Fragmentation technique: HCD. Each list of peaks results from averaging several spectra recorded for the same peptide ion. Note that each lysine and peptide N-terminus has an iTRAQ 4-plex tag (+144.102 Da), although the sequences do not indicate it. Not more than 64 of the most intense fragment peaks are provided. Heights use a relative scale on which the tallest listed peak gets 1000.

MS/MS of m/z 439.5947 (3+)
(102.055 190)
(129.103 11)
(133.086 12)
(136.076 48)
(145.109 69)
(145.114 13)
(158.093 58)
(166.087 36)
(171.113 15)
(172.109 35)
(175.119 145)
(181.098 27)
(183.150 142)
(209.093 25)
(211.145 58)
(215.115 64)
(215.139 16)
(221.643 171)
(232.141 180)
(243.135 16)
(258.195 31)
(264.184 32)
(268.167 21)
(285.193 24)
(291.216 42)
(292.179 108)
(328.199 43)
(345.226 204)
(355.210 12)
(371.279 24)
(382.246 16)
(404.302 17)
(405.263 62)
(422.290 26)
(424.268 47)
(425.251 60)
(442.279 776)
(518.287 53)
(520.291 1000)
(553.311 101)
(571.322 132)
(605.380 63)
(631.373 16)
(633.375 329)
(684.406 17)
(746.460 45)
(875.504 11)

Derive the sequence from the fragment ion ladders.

The neutral mass calculated from the precursor m/z 439.5947 and charge 3+ is 1315.762 Da.

y series read C-terminus first; origin at water plus a proton (19.018):
y1 175.119: +156.101 = R
y2 232.141: +57.022 = G
y3 345.226: +113.085 = L/I
y4 442.279: +97.053 = P
y5 571.322: +129.043 = E
y6 684.406: +113.084 = L/I
Delta (MH+ - last y): 632.36 = residues not identified by this step

b series, read from the N-terminus, beginning at a proton (1.007):
b1 292.179: +291.172 = F with the terminal +144.10
b2 405.263: +113.084 = L/I
b3 520.291: +115.028 = D
b4 633.375: +113.084 = L/I
b5 746.460: +113.085 = L/I
b6 875.504: +129.044 = E

Match: FLDLLEPLGR, calculated mass 1315.762 Da. The masses do not tell L from I, so that choice is not read from the ladders.

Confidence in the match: 99%
Fragment assignments: 520.291 -> b3, 442.279 -> y4, 633.375 -> b4, 345.226 -> y3, 102.055 -> E immonium, 232.141 -> y2, 221.643 -> y4^2+, 175.119 -> y1, 183.150 -> internal PL-CO, 571.322 -> y5, 292.179 -> b1, 553.311 -> y5-H2O, 145.109 -> tag ion, 215.115 -> y2-NH3, 605.380 -> a4, 405.263 -> b2, 425.251 -> y4-NH3, 158.093 -> y1-NH3, 211.145 -> internal PL, 424.268 -> y4-H2O, 746.460 -> b5, 328.199 -> y3-NH3, 264.184 -> a1, 268.167 -> internal PLG, 684.406 -> y6, 243.135 -> internal LE, 215.139 -> internal LE-CO, 171.113 -> internal LG, 875.504 -> b6